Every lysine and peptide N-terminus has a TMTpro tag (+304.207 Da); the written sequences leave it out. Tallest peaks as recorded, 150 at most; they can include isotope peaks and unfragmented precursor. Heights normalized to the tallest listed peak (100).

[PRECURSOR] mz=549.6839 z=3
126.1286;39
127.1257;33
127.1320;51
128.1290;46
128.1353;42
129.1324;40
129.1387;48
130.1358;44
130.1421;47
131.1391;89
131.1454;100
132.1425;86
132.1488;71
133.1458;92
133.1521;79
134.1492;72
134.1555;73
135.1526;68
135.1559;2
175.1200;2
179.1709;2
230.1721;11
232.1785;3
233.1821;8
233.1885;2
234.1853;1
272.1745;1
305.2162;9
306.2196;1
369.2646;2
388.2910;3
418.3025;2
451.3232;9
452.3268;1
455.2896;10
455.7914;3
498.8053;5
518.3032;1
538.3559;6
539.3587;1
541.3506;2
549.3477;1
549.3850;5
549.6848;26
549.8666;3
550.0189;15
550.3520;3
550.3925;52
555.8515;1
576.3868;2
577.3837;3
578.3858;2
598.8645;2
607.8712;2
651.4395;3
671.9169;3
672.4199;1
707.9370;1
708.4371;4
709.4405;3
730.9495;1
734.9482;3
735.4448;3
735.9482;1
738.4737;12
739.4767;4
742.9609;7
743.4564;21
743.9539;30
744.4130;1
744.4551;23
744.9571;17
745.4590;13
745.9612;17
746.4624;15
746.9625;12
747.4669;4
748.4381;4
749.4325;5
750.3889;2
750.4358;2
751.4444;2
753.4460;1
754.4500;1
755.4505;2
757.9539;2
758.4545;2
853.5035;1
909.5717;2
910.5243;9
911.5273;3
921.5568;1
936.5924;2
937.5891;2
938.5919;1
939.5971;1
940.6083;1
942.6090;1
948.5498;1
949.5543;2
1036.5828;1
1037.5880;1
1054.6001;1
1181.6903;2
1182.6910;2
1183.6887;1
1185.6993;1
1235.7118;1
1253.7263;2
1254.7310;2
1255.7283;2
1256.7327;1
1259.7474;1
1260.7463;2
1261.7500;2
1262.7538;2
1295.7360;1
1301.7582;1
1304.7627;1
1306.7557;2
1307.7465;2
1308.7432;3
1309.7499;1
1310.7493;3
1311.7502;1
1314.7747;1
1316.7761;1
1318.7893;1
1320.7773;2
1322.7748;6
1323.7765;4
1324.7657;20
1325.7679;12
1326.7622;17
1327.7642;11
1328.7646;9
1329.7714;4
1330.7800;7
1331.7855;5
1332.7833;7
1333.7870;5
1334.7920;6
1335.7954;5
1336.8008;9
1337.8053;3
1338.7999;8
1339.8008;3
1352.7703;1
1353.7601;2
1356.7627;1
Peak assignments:
126.1286: reporter
127.1257: reporter
127.1320: reporter
128.1290: reporter
128.1353: reporter
129.1324: reporter
129.1387: reporter
130.1358: reporter
130.1421: reporter
131.1391: reporter
131.1454: reporter
132.1425: reporter
132.1488: reporter
133.1458: reporter
133.1521: reporter
134.1492: reporter
134.1555: reporter
135.1526: reporter
135.1559: reporter
305.2162: tag ion
306.2196: tag ion iso1
369.2646: b1^2
451.3232: y1
452.3268: y1 iso1
455.2896: b3^2
455.7914: b3^2 iso1
498.8053: b4^2
538.3559: y2
539.3587: y2 iso1
549.6848: prec^3
550.0189: prec^3 iso1
550.3520: prec^3 iso2
598.8645: b6^2
651.4395: y3
738.4737: y4
739.4767: y4 iso1
853.5035: y5
909.5717: b3
910.5243: y6
911.5273: y6 iso1
Proposed peptide: KGDSLSK, probability 99%
Modified residues: only the fixed ones | Chemical formula: C54[13C]21H130N12[15N]6O21 | Monoisotopic mass: 1646.0185 Da | Explained intensity: 71% | Cleavages seen: 6 of 6 | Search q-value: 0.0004 | Residues the ladder does not order: none

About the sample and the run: The sample originates from Mus musculus. Recorded for this sample: run type: fraction series; material: hippocampus; fraction: 7. For digestion, trypsin was used. Fragmentation was carried out by HCD, with Orbitrap Exploris 480 as the instrument.